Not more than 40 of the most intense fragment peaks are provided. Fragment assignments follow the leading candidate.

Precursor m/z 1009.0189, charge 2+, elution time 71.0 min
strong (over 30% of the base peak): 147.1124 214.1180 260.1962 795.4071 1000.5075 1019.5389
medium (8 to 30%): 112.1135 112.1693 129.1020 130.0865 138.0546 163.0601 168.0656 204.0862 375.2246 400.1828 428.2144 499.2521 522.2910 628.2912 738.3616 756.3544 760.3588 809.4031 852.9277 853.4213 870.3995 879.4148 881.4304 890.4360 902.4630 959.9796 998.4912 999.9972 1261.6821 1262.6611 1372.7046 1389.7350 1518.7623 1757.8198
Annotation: y1-H2O 129.1020, y1-NH3 130.0865, y1 147.1124, b2 214.1180, y2 260.1962, y3 375.2246, internal NVDA 400.1828, b4 428.2144, b5 499.2521, y4 522.2910, b6 628.2912, y6 738.3616, b7 756.3544, y14++ 795.4071, y7 809.4031, y15++ 852.9277, b8 870.3995, b16++ 879.4148, y16++ 902.4630, b9 998.4912, p-H2O++ 999.9972, p-NH3++ 1000.5075, y9 1019.5389, y11 1261.6821, b12-NH3 1262.6611, y12-NH3 1372.7046, y12 1389.7350, y13 1518.7623, b16 1757.8198
Leading candidate: VNVDAEQNKPLASEFDIK
Estimated confidence: near certain
Molecular formula: C88H141N23O31
Calculated mass: 2016.0164 Da
Explained intensity: 80%
Bonds covered: 14 of 17
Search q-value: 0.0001
Taxon: Marchantia polymorpha
Neutral mass: 2016.023 Da

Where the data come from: Species of origin: Marchantia polymorpha. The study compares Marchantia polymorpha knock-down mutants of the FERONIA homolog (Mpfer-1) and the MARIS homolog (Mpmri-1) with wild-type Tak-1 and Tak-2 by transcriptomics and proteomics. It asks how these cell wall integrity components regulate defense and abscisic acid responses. Recorded for this sample: run type: fraction series; material: thallus with rhizoids; pooled conditions: Tak-1, Tak-2, Mpfer-1, Mpmri-1; extract: strong cation exchange fractionation; fraction: SCX fraction 7. The protease used was trypsin. Instrument and fragmentation method: Q Exactive Plus, HCD.